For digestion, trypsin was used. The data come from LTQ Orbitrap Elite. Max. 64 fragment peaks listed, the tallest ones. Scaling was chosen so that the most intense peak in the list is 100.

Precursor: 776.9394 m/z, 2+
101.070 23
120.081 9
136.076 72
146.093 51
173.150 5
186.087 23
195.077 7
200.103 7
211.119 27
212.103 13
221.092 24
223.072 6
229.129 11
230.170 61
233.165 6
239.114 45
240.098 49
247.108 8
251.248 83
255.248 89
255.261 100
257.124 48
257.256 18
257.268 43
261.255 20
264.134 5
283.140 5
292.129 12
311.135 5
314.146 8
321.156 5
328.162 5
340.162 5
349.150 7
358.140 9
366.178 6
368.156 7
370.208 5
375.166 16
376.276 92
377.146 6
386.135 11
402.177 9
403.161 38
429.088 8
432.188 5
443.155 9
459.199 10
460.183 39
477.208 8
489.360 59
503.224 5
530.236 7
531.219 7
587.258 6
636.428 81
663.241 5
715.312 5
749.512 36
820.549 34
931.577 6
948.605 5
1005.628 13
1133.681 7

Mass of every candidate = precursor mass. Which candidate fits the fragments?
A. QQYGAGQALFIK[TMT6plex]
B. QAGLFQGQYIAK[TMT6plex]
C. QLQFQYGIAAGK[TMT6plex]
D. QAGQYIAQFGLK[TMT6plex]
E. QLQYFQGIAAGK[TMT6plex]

Answer: A

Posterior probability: 99%
Marked peaks: a1 at 101.07, imm. F at 120.08, imm. Y at 136.08, internal GQ at 186.09, internal QA at 200.10, internal YG at 221.09, a2 at 229.13, whole tag at 230.17, b2-H2O at 239.11, b2-NH3 at 240.10, b2 at 257.12, internal QY-CO at 264.13, internal QY at 292.13, internal GAGQ at 314.15, internal AGQA at 328.16, internal QYG at 349.15, internal GQAL at 370.21, y1 at 376.28, b3-H2O at 402.18, b3-NH3 at 403.16, b4-H2O at 459.20, b4-NH3 at 460.18, b4 at 477.21, y2 at 489.36, b5-H2O at 530.24, b5-NH3 at 531.22, b6-H2O at 587.26, y3 at 636.43, b7-H2O at 715.31, y4 at 749.51, y5 at 820.55, y6-NH3 at 931.58, y6 at 948.61, y7 at 1005.63, y9 at 1133.68